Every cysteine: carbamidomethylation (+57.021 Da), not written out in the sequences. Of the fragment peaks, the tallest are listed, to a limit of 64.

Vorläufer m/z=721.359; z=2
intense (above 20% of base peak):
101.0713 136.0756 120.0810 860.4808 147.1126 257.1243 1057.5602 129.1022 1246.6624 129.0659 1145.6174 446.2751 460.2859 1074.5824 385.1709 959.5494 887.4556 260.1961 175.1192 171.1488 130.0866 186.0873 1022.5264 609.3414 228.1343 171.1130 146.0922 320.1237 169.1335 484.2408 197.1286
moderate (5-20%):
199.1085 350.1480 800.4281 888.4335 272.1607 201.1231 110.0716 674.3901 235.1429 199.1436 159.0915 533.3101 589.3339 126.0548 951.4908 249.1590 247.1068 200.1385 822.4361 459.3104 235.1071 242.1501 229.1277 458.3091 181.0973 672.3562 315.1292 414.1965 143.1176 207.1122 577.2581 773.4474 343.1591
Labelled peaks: {"101.0713": "a2", "136.0756": "Imm-Y", "147.1126": "y1", "257.1243": "b3", "129.1022": "y1-H2O", "129.0659": "b2", "446.2751": "y3", "260.1961": "y2", "130.0866": "y1-NH3", "1022.5264": "y8", "609.3414": "y4", "159.0915": "Imm-W", "951.4908": "y7", "229.1277": "a3", "315.1292": "int AEN", "414.1965": "int AENV", "343.1591": "int ENV"}
Proposed peptides:
  AGQYAENVYWLK 99%
Mods: none | Molecular formula: C68H96N16O19 | Calculated mass: 1440.7038 Da | Matched intensity: 36% | Bonds covered: 8 of 11 | Precursor neutral mass: 1440.703 Da

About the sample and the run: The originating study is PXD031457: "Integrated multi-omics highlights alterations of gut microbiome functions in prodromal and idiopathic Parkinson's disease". The sample: organism: human gut metagenome; material: feces. Digestion enzyme: trypsin. Measurements were performed with Q Exactive HF as the instrument.